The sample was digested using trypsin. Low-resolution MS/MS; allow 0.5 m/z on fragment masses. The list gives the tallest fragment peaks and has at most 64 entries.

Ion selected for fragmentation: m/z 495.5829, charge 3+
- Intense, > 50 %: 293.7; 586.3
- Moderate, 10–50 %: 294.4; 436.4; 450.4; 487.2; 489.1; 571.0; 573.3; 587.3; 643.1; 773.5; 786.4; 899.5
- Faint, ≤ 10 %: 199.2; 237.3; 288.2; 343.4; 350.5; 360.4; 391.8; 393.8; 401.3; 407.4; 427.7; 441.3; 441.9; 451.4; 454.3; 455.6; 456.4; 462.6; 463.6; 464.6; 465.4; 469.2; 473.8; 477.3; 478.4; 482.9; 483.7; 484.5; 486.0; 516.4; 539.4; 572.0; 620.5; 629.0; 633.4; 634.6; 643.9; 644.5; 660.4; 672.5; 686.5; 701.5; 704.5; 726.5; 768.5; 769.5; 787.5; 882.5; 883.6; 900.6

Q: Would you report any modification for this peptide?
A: No reportable modification.

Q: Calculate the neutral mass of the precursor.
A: Evaluating 3 × (m/z − 1.00728) gives 1483.727 Da.

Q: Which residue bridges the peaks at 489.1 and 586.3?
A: With a residue mass of 97.1, proline (P) matches the gap of 97.2.

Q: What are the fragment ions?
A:
| m/z | ion |
|---|---|
| 489.1 | y4 |
| 586.3 | y5 +P |
| 293.7 | y5++ |
| 407.4 | y7++ +NL |
| 686.5 | y12++ |
| 786.4 | b7 |
| 899.5 | b8 +L |
| 450.4 | b8++ |
| 587.3 | y5 isotope |
| 787.5 | b7 isotope |
| 900.6 | b8 isotope |

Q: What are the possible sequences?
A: IDLNTDNLPENAR
Reliability: secure
Other possibilities: n/a

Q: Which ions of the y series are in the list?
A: y4, y5, y7 and y12.

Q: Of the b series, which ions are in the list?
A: b7 and b8.

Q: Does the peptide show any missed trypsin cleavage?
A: No, none.

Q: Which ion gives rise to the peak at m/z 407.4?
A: m/z 407.4 is assigned as y7++, that is, the last 7 residues (NLPENAR), charge 2+.